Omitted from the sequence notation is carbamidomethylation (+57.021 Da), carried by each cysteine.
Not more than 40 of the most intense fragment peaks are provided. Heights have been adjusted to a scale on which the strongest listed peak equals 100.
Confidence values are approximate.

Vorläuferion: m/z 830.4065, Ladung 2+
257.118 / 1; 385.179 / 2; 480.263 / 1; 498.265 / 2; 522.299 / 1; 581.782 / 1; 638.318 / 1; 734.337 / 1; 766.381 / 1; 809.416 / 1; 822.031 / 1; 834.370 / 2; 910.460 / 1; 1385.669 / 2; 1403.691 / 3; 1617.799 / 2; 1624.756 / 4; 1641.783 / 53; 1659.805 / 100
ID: QQQLHDTSAEAYLR
Confidence in the match: probable
Close rivals: none close
PTMs: none | Chemical formula: C70H110N22O25 | Error: -1.7 ppm | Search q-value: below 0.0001 | Organism: Saccharomyces cerevisiae | Precursor neutral mass: 1658.798 Da
Peak identities: b3 385.179, b4-H2O 480.263, b4 498.265, y4 522.299, y10^2 581.782, y11^2 638.318, b13-H2O^2 734.337, y13^2 766.381, y7 809.416, b7-NH3 834.370, y8 910.460, y12-H2O 1385.669, y12 1403.691, precursor 1659.805

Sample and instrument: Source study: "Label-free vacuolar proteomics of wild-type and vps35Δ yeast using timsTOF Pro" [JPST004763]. Sampled organism(s): Saccharomyces cerevisiae. The sample: strain: BY4741; material: isolated vacuoles; genotype: vps35 deletion; time: stationary phase. Cleavage enzyme: trypsin. The data come from timsTOF Pro.